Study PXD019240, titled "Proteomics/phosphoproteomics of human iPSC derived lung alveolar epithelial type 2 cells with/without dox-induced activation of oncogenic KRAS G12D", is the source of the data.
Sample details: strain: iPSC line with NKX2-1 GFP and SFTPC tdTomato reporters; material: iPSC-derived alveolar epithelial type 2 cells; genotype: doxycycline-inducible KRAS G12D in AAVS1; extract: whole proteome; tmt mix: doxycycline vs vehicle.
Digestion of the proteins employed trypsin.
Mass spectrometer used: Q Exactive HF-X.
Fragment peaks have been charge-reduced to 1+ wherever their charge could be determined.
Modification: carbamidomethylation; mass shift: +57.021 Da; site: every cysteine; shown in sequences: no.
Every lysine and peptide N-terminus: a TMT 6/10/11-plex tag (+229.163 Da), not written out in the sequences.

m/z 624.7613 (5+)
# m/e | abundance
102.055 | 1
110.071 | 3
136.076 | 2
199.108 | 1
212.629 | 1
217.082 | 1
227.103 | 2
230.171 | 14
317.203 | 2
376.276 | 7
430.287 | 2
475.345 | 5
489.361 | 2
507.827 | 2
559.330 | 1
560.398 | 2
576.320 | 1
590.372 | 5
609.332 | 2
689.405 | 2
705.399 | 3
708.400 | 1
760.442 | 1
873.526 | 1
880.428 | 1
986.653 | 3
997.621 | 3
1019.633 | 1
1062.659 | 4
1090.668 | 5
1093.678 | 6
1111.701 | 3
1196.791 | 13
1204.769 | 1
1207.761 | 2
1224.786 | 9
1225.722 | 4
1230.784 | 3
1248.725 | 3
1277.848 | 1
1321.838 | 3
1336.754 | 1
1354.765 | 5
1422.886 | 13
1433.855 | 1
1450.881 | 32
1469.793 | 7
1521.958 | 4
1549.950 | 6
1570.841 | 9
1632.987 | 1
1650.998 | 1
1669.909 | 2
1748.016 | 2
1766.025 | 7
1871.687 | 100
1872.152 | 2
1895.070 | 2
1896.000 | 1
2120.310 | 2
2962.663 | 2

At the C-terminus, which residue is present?
Lysine, i.e. K.

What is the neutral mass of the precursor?
3118.770 Da. Working: subtract the proton mass 1.00728 from the m/z, then multiply by 5.

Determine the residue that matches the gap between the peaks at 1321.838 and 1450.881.
The gap amounts to 129.043; the matching residue is glutamate (E) at residue mass 129.043.

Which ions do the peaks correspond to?
mz,ion
376.28,y1+
475.35,y2+
590.37,y3+
705.40,y4+
1062.66,y5+
1225.72,y6+
1354.77,y7+
1469.79,y8+
1570.84,y9+
1669.91,y10+
1896.00,y12+
507.83,b5++
1111.70,b6+
1224.79,b7+
1321.84,b8+
1450.88,b9+
1549.95,b10+
1651.00,b11+
1766.03,b12+
1895.07,b13+
1336.75,y7-H2O+
997.62,b5-NH3+
1207.76,b7-NH3+
1433.86,b9-NH3+
1632.99,b11-H2O+
1748.02,b12-H2O+
1196.79,a7+
1422.89,a9+
1521.96,a10+
199.11,int PE-CO
217.08,int TD
227.10,int PE
102.06,immonium E
136.08,immonium Y
230.17,cleaved tag

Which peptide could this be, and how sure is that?
RSPSKPLPEVTDEYKN(+0.98)DVK
Certainty: almost certain
Alternatives: none found

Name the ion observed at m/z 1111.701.
The peak at m/z 1111.701 is the ion b6+, which here means the first 6 residues (RSPSKP), charge 1+.

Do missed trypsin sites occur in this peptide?
2, namely after R1 and K15.